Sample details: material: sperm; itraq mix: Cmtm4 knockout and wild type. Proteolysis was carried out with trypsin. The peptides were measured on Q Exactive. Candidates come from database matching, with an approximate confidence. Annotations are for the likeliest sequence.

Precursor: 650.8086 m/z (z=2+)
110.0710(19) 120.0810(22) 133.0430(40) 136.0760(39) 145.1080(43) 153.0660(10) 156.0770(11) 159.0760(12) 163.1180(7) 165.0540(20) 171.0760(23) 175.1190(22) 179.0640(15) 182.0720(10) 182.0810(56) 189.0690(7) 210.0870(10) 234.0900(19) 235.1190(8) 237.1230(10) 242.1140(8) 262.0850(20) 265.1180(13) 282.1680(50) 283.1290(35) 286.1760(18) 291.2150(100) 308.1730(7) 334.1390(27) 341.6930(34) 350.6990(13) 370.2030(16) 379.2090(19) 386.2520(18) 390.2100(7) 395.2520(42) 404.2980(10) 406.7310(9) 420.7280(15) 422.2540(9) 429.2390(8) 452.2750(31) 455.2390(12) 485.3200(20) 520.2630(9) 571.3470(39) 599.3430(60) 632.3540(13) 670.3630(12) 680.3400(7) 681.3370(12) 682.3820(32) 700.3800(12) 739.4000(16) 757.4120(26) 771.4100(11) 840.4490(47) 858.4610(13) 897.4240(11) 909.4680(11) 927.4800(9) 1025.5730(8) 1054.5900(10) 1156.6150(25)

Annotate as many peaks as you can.
182.0810 -> y1 +Y, 283.1290 -> y2 +T, 282.1680 -> b1 +(+144.10)-H, 395.2520 -> b2 +I, 452.2750 -> b3 +G, 599.3430 -> b4 +F, 350.6990 -> b5++ +T, 757.4120 -> b6 +G, 379.2090 -> b6++, 858.4610 -> b7 +T, 265.1180 -> y2-H2O, 682.3820 -> b5-H2O, 341.6930 -> b5-H2O++, 739.4000 -> b6-H2O, 370.2030 -> b6-H2O++, 840.4490 -> b7-H2O, 420.7280 -> b7-H2O++, 571.3470 -> a4, 159.0760 -> internal TG, 234.0900 -> internal TC(+57.02)-CO, 262.0850 -> internal TC(+57.02), 110.0710 -> immonium H, 120.0810 -> immonium F, 133.0430 -> immonium C(cam), 136.0760 -> immonium Y, 145.1080 -> intact tag

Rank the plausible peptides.
(+144.10)-HIGFTGTC(+57.02)TY
Confidence: 99%

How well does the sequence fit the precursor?
Compared with the calculated m/z (650.8093), the error amounts to -1.0 ppm.

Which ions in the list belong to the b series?
b1, b2, b3, b4, b5, b6 and b7.

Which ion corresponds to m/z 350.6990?
The signal at m/z 350.6990 corresponds to b5++, namely the first 5 residues (HIGFT), charge 2+.